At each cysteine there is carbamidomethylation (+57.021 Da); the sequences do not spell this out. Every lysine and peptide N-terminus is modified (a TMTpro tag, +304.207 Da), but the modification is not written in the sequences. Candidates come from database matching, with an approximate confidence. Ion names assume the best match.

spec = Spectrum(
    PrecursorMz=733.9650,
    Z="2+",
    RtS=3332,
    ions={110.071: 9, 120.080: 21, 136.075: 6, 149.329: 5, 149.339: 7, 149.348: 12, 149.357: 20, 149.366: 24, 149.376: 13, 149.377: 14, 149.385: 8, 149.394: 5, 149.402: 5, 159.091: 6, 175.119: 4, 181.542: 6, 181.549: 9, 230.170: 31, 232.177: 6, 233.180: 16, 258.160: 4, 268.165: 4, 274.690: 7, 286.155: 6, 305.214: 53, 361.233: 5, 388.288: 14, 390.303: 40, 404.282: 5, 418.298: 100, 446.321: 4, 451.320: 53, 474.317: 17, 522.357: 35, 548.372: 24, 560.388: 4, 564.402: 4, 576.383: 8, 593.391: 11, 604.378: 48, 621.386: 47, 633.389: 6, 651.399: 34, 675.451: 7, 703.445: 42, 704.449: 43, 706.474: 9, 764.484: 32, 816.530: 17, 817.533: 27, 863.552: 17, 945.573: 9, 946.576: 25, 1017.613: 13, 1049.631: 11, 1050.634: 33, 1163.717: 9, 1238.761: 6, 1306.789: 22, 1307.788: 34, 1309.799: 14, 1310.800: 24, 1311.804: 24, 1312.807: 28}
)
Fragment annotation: 159.091 -> imm(W), 305.214 -> cleaved tag, 390.303 -> a(1), 418.298 -> b(1), 451.320 -> y(1), 522.357 -> y(2), 576.383 -> a(2), 604.378 -> b(2), 633.389 -> y(3)-H2O, 651.399 -> y(3), 675.451 -> a(3), 703.445 -> b(3), 764.484 -> y(4), 816.530 -> b(4), 863.552 -> y(5), 945.573 -> b(5), 1049.631 -> y(6)
Top candidate: LWVIEAK
Reliability: 0.99
PTMs: only the fixed ones
Elemental formula: C58[13C]14H117N11[15N]4O16
Precursor error: +0.0 ppm
Neutral mass: 1465.915 Da

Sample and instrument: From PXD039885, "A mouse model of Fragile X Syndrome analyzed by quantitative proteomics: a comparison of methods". Origin (species): Mus musculus. Sample details: material: cerebellum; tmt mix: wild type and Fmr1 knockout. Proteolysis was carried out with trypsin. The measurements used Orbitrap Eclipse as the mass spectrometer and HCD for fragmentation.